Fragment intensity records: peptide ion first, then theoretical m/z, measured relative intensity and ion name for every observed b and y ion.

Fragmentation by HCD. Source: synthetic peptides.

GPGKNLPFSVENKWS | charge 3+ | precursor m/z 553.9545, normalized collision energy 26
332.692 / 100 b7++
663.310 / 83 y5
567.325 / 81 b6
849.410 / 61 y7
406.227 / 49 b8++
449.743 / 46 b9++
534.267 / 42 y4
547.269 / 36 y9++
762.378 / 36 y6
106.050 / 35 y1
811.446 / 31 b8
777.907 / 30 b14++
381.693 / 29 y6++
898.478 / 23 b9
684.867 / 22 b13++
753.391 / 20 y13++
425.209 / 17 y7++
996.479 / 17 y8
499.277 / 16 b10++
292.129 / 15 y2
420.224 / 15 y3
332.158 / 12 y5++
340.198 / 11 b4
563.798 / 11 b11++
155.081 / 10 b2
284.166 / 7 b6++
454.241 / 6 b5
212.103 / 3 b3
1093.531 / 3 y9
620.820 / 2 b12++
1126.589 / 2 b11
267.637 / 1 y4++
1240.632 / 1 b12

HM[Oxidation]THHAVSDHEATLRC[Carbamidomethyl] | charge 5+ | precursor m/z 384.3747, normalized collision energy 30
335.150 / 100 y2
448.234 / 46 y3
516.719 / 45 b9++
330.637 / 43 b5++
366.156 / 34 b6++
433.516 / 32 b11+++
523.208 / 28 b4
390.502 / 26 b10+++
585.249 / 19 b10++
620.318 / 15 y5
549.281 / 14 y4
179.048 / 12 y1
457.195 / 10 b12+++
459.206 / 10 b8++
749.361 / 10 y6
285.102 / 8 b2
443.714 / 7 y7++
544.743 / 7 y9++
545.255 / 6 y14+++
1032.432 / 4 b9

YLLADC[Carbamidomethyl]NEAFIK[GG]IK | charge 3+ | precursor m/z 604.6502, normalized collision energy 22
768.398 / 100 y12++
277.155 / 30 b2
711.856 / 23 y11++
762.487 / 23 y5
615.419 / 15 y4
502.335 / 13 y3
833.524 / 12 y6
676.337 / 9 y10++
824.940 / 8 y13++
979.419 / 8 b8
390.239 / 7 b3
1050.456 / 6 b9
381.747 / 5 y5++
260.197 / 4 y2
850.376 / 4 b7
147.113 / 3 y1
461.276 / 3 b4
576.303 / 3 b5
618.824 / 3 y9++
308.213 / 2 y4++
417.266 / 2 y6++
736.333 / 2 b6
962.567 / 2 y7
1197.525 / 2 b10
776.877 / 1 b12++
1076.610 / 1 y8